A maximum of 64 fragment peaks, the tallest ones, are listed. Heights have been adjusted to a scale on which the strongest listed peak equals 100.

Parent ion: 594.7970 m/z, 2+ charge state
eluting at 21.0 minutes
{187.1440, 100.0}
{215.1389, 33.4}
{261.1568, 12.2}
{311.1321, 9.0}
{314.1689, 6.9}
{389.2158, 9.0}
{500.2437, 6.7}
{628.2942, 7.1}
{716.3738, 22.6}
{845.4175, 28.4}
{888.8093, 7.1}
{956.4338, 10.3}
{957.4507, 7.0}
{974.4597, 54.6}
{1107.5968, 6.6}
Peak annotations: 261.1568 [y3+] | 389.2158 [y4+] | 716.3738 [y7+] | 845.4175 [y8+] | 974.4597 [y9+] | 215.1389 [b2+] | 500.2437 [y5-NH3+] | 187.1440 [a2+]
Best hit: TLEEAQQQGGK
Probability: 0.99
Molecular formula: C48H81N15O20
Calculated mass: 1187.5782 Da
Bonds covered: 5 of 10
Source protein: aldehyde dehydrogenase (NAD(+)) (BV898_04639, A0A1W0X285)
Position in protein: 383-393
Taxon: Hypsibius exemplaris
Precursor neutral mass: 1187.579 Da
Order not fixed by the main ion series: T1-L2, A5-Q7, G9-K11

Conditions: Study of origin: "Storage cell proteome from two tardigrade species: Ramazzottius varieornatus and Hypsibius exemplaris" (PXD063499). Species in the dataset: Ramazzottius varieornatus and Hypsibius exemplaris. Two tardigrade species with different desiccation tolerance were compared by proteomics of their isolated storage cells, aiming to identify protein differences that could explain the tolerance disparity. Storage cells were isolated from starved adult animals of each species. Conditions of this sample: material: storage cells; treatment: starved 48 h. Protease: trypsin. Acquisition: HCD on Orbitrap Exploris 480.